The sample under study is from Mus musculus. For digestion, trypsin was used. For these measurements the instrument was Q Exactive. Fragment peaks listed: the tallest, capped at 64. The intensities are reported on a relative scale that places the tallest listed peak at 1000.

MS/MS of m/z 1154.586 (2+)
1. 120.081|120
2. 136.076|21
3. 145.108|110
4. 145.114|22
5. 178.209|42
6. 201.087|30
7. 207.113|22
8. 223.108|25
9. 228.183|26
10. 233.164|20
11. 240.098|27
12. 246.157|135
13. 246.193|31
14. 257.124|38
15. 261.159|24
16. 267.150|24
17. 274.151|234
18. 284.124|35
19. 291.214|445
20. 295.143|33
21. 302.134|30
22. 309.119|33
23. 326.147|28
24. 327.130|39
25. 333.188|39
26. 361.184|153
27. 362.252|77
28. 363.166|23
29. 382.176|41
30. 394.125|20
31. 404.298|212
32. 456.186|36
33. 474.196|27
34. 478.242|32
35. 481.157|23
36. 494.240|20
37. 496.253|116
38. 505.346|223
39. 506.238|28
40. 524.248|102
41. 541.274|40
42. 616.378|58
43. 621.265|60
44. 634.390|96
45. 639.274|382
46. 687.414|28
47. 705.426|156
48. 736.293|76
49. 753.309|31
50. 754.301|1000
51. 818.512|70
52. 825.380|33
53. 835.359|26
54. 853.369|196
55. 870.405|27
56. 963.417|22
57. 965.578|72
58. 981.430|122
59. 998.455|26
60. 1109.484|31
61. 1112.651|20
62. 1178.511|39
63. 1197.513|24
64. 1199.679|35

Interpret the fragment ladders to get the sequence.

Precursor at m/z 1154.586 and 2+, hence neutral mass 2307.157 Da.

Starting from water plus a proton (19.018), the y series reads from the C-terminus:
y1 291.214: +272.196 = K(+144.10)
y2 404.298: +113.084 = L/I
y3 505.346: +101.048 = T
y4 634.390: +129.044 = E
y5 705.426: +71.036 = A
y6 818.512: +113.086 = L/I
y7 965.578: +147.066 = F
y8 1112.651: +147.073 = F
y9 1199.679: +87.028 = S
Remaining mass between the last y ion and MH+: 1108.49 = an unassigned stretch

b series, N-terminal residue first, counted from a proton (1.007):
b1 274.151: +273.144 = E with the terminal +144.10
b2 361.184: +87.033 = S
b3 524.248: +163.064 = Y
b4 639.274: +115.026 = D
b5 754.301: +115.027 = D
b6 853.369: +99.068 = V
b7 981.430: +128.061 = Q
b8 1109.484: +128.054 = Q

Sequence matched: [+144.1021]-ESYDDVQQSFFLAETLK[+144.1021] (theoretical mass 2307.151 Da). These steps cannot tell L from I.

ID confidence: 99%
Marked peaks: 120.081: immonium F; 136.076: immonium Y; 145.108: tag ion; 201.087: int AE; 233.164: int FL-CO; 246.157: a1; 257.124: int QQ; 261.159: int FL; 267.150: int FF-CO; 274.151: b1; 284.124: int AET-H2O; 291.214: y1; 295.143: int FF; 302.134: int AET; 333.188: a2; 361.184: b2; 363.166: int QSF; 382.176: int SFF; 394.125: int YDD; 404.298: y2; 481.157: int SYDD; 496.253: a3; 505.346: y3; 506.238: b3-H2O; 524.248: b3; 616.378: y4-H2O; 621.265: b4-H2O; 634.390: y4; 639.274: b4; 687.414: y5-H2O; 705.426: y5; 736.293: b5-H2O; 754.301: b5; 818.512: y6; 825.380: a6; 835.359: b6-H2O; 853.369: b6; 963.417: b7-H2O; 965.578: y7; 981.430: b7; 1109.484: b8; 1112.651: y8; 1178.511: b9-H2O; 1199.679: y9